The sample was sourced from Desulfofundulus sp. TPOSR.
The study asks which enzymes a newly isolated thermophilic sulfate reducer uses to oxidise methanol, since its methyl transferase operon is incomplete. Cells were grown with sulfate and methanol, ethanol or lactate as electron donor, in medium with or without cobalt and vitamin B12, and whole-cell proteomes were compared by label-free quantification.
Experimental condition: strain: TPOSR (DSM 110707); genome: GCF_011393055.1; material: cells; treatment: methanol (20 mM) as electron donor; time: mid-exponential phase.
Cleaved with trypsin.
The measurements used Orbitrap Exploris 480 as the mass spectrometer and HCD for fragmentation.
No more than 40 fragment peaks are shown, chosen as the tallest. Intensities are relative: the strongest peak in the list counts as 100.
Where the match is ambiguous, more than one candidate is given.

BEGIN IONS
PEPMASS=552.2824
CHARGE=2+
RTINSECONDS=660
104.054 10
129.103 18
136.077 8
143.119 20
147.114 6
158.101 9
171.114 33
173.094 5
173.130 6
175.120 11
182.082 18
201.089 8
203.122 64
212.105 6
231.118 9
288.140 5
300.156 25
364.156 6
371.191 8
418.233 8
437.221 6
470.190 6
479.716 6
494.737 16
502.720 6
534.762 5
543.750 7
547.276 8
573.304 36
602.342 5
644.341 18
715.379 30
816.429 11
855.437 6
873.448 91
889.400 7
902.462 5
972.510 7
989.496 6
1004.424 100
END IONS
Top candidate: MVGTAAPATER
Estimated confidence: 99%
Other candidates: none in contention
Chemical formula: C45H78N14O16S
Calculated mass: 1102.5441 Da
Matched intensity: 46%
Cleavages seen: 7 of 10
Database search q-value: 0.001
Protein match: LysM domain-containing protein (SAMN02745219_03233, A0A1M6LT31)
Location: 1-11
Residues whose order the peaks leave open: P7-E10
Labelled peaks: 104.054 imm(M); 173.094 int(TA); 175.120 y(1); 203.122 a(2); 231.118 b(2); 288.140 b(3); 573.304 y(5); 644.341 y(6); 715.379 y(7); 816.429 y(8); 855.437 y(9)-18; 873.448 y(9); 972.510 y(10)